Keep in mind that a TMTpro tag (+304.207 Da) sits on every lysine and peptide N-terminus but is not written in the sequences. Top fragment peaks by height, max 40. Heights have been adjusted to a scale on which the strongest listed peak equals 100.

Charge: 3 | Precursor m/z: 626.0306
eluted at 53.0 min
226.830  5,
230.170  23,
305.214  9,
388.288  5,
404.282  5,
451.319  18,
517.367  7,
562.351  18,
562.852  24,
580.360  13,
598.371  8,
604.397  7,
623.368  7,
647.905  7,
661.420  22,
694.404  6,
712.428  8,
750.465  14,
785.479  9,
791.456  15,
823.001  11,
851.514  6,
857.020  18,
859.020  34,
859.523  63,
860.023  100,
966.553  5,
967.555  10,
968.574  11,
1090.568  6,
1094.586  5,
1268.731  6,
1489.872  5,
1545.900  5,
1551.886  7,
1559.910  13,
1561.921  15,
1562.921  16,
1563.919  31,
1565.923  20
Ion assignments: 451.319: y1, 623.368: y3, 694.404: y4, 791.456: y5, 404.282: b1, 517.367: b2, 604.397: b3, 661.420: b4, 305.214: whole tag
Ranked matches: {"VLSGPQAQPAGDK": 0.90}
Mods: only the fixed ones; Calculated monoisotopic mass: 1875.0711 Da; Precursor neutral mass: 1875.070 Da; Residues whose order the peaks leave open: P5-Q8, G11-D12

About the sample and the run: Proteins were proteolysed with trypsin. The mass spectrometer was Orbitrap Fusion Lumos.